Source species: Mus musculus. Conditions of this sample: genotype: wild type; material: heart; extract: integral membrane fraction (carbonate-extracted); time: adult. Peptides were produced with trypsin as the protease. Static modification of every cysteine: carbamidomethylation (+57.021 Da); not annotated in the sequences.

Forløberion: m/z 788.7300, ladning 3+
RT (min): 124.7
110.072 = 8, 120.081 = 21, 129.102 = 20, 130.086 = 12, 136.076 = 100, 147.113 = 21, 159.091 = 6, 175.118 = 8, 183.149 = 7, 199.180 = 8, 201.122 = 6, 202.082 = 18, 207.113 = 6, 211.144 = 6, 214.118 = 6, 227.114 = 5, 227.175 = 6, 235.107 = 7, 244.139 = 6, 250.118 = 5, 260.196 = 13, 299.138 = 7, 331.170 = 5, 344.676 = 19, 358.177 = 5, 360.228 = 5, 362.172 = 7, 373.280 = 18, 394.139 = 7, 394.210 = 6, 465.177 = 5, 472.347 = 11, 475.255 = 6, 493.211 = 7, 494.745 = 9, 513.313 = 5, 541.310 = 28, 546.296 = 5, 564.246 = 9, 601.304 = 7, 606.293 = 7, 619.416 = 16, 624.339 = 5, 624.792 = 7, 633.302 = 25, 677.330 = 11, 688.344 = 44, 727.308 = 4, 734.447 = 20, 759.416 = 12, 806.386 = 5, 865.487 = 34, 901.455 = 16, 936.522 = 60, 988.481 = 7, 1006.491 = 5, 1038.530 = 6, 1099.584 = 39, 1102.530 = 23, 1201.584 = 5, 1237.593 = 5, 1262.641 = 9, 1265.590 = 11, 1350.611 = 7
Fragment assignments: 136.076 Y immonium; 936.522 y8; 688.344 b6; 1099.584 y9; 865.487 y7; 541.310 b5; 633.302 b11²⁺; 1102.530 b10; 120.081 F immonium; 147.113 y1; 734.447 y6; 129.102 y1-H2O; 344.676 b6²⁺; 373.280 y3; 202.082 internal NS; 619.416 y5; 901.455 b8; 260.196 y2; 130.086 y1-NH3; 1265.590 b11; 472.347 y4; 494.745 b9²⁺; 1262.641 y10; 199.180 internal LI-CO; 624.792 b11-NH3²⁺; 235.107 internal YA; 988.481 b9; 493.211 internal MDFV; 394.139 internal MDF; 183.149 internal PL-CO; 362.172 internal DFV; 211.144 internal PL; 475.255 internal DFVL; 227.175 internal LI; 244.139 b2; 1038.530 b10-CH4SO; 394.210 b7²⁺; 214.118 internal VN; 207.113 internal YA-CO; 360.228 internal FVL; 331.170 b3; 358.177 internal PLM(ox); 513.313 a5; 465.177 internal AMDF; 227.114 b2-NH3; 1237.593 a11
Candidate sequences: {"SRSPLM(ox)VNSNYYAMDFVLIK": "99%"}
Modifications: oxidation on M6 | Share of listed intensity explained: 86% | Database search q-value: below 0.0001 | Source protein: Carnitine O-palmitoyltransferase 1, muscle isoform (Cpt1b, Q924X2) | Protein positions: 246-265 | Protein's organism: Mus musculus